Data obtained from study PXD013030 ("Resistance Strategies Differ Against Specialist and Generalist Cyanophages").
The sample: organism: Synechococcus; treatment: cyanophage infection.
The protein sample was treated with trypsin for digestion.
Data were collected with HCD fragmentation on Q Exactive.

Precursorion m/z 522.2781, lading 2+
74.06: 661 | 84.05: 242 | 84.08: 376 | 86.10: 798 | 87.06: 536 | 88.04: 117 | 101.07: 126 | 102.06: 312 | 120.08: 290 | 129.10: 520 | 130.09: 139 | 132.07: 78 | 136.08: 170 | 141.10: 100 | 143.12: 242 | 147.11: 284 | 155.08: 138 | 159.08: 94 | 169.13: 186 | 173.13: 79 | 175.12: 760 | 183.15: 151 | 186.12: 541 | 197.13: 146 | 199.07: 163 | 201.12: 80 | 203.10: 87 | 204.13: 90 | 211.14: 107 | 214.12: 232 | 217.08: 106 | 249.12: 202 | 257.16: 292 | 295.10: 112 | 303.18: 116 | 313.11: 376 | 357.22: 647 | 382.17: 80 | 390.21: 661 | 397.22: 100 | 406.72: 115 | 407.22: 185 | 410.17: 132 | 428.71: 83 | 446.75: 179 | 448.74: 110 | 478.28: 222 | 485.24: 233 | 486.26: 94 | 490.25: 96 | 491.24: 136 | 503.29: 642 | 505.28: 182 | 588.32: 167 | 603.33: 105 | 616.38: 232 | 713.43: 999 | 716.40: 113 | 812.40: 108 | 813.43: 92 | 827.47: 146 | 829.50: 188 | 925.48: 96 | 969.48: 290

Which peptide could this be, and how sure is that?
ESNPLLSQR, firm

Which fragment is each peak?
imm E-18 at 84.05 | imm L/I at 86.10 | imm N at 87.06 | imm Q at 101.07 | a1 at 102.06 | y1 at 175.12 | b2-18 at 199.07 | b2 at 217.08 | y2 at 303.18 | b3-18 at 313.11 | y6^2+ at 357.22 | y3 at 390.21 | b4-18 at 410.17 | y4 at 503.29 | y5 at 616.38 | y6 at 713.43 | y7 at 827.47

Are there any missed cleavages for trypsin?
No missed cleavages.